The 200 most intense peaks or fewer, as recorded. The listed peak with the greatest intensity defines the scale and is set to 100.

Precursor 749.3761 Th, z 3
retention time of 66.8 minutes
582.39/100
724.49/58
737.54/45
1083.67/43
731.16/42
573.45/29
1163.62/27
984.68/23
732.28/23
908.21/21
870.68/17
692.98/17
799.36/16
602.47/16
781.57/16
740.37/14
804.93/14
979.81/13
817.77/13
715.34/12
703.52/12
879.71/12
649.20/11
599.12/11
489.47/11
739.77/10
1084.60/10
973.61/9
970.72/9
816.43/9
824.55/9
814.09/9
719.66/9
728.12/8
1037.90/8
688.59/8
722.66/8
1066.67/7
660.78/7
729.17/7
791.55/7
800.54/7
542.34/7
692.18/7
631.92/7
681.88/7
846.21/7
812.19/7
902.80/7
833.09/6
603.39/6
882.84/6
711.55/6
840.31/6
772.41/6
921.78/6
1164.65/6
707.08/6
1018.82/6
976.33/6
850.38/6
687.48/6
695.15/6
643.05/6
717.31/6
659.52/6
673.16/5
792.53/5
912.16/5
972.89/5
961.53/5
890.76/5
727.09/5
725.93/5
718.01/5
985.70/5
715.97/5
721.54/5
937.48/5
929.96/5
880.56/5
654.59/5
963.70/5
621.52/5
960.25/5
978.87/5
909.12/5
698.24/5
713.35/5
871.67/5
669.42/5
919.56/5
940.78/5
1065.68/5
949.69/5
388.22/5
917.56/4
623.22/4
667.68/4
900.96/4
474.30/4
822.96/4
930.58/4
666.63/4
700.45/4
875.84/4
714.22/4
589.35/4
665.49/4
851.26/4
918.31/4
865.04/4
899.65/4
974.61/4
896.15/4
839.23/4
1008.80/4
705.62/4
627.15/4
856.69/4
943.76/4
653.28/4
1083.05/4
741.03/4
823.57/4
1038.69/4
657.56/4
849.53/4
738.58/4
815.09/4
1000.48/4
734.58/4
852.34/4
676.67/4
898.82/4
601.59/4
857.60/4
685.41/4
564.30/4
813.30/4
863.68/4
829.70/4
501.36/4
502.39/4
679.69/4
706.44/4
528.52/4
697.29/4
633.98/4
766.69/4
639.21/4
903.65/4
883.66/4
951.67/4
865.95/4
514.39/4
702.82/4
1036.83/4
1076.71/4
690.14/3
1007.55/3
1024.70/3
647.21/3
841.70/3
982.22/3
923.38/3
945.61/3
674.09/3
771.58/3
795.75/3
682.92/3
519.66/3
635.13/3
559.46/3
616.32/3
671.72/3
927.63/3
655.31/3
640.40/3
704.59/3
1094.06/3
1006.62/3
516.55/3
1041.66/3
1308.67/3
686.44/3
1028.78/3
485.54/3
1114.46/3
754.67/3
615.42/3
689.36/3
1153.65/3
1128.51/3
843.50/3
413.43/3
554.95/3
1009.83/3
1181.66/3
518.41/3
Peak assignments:
- y4, 489.47
- y10-H2O^2, 573.45
- y10^2, 582.39
- y5, 602.47
- y5 iso1, 603.39
- b6, 700.45
- y6, 703.52
- y6 iso1, 704.59
- y13^2, 724.49
- b7-H2O, 781.57
- b7, 799.36
- b7 iso1, 800.54
- b15-H2O^2, 814.09
- y15^2, 824.55
- b8 or b16-H2O^2, 870.68
- b16^2, 879.71
- y8, 919.56
- b18-H2O^2, 970.72
- b18^2, 979.81
- b9, 984.68
- b9 iso1, 985.70
- b10, 1083.67
- b10 iso1, 1084.60
- y10, 1163.62
- y10 iso1, 1164.65
Peptide candidates:
  DPSLWTVANVPM[Oxidation]DTTLTVNR: confident
Modifications: oxidation on M12 | Molecular formula: C97H156N26O33S | Intensity explained: 32% | Neutral mass: 2245.106 Da

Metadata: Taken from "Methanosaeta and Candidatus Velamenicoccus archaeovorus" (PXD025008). Experimental condition: run type: fraction series; organism: Methanosaeta and Candidatus Velamenicoccus archaeovorus (enrichment culture); material: cells; medium: methanogenic medium with limonene as carbon source; fraction: gel slice 02. Digestion was done with trypsin. Mass spectrometer LTQ Orbitrap Velos, fragmentation CID. The fragment scans are low resolution (about ±0.5 m/z).